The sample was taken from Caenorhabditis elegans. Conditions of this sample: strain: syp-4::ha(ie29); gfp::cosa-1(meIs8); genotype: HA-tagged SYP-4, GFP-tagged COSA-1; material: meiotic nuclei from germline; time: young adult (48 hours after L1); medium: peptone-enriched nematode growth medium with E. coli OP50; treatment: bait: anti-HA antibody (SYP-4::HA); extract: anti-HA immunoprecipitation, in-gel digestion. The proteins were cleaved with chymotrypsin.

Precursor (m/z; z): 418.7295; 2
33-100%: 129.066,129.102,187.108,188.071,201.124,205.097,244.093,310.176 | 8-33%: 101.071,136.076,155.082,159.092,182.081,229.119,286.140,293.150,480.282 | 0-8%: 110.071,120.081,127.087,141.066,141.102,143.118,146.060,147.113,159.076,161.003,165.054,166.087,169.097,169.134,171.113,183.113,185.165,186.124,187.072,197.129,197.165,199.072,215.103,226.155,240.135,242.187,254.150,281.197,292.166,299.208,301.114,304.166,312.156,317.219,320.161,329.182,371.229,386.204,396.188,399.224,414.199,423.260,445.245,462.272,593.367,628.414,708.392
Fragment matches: [(101.071, "a2"), (129.066, "b2"), (136.076, "Y immonium"), (182.081, "y1"), (244.093, "b3"), (286.140, "int. DIG"), (292.166, "y2-H2O"), (293.150, "y2-NH3"), (299.208, "int. GIK"), (310.176, "y2"), (386.204, "a5"), (396.188, "b5-H2O"), (399.224, "int. DIGI"), (414.199, "b5"), (423.260, "y3"), (462.272, "y4-H2O"), (480.282, "y4"), (593.367, "y5"), (708.392, "y6")]
Assignment: GADIGIKY
Probability correct: 99%
Modified residues: none
Mass error: +0.6 ppm
Matched intensity: 35%
Bond coverage: 6 of 7
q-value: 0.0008
Protein: Serine protease K12H4.7 (C26B9.5, Q18198)
Position in protein: 419-426